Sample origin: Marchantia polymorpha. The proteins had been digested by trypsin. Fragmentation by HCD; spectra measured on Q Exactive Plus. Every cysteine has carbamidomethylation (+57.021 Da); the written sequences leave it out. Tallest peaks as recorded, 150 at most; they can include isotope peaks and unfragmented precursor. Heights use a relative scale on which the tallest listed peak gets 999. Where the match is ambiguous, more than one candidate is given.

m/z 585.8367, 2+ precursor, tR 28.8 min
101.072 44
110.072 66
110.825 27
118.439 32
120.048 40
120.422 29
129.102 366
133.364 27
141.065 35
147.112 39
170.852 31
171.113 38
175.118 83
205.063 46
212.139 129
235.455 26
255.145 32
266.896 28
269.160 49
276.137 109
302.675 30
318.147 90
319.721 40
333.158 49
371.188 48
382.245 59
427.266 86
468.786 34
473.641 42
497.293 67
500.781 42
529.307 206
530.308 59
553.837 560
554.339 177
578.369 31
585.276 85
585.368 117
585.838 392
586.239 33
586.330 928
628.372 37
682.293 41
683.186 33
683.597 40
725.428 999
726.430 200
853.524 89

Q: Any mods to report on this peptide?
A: Yes. What should be reported: oxidation on M3.

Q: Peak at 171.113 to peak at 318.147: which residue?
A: The match is methionine (M) with oxidation: gap 147.034, residue mass 147.035.

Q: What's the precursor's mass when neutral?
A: That works out to 1169.659 Da: (m/z − 1.00728) × 2.

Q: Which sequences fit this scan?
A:
  LGM(+15.99)KPVPGVTR	99%

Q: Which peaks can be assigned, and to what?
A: 171.113 -> b2; 175.118 -> y1; 205.063 -> int. GM(+15.99); 276.137 -> int. M(+15.99)K; 318.147 -> b3; 333.158 -> int. GM(+15.99)K; 382.245 -> b4-CH4SO; 427.266 -> y8^2; 468.786 -> y9-CH4SO^2; 500.781 -> y9^2; 529.307 -> y5; 530.308 -> y5 isotope; 553.837 -> parent-CH4SO^2; 554.339 -> parent-CH4SO^2 isotope; 585.838 -> parent^2; 628.372 -> y6; 725.428 -> y7; 726.430 -> y7 isotope; 853.524 -> y8

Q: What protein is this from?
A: NAC-A/B domain-containing protein (AXG93_1406s1270, A0A176W222), residues 73 to 83.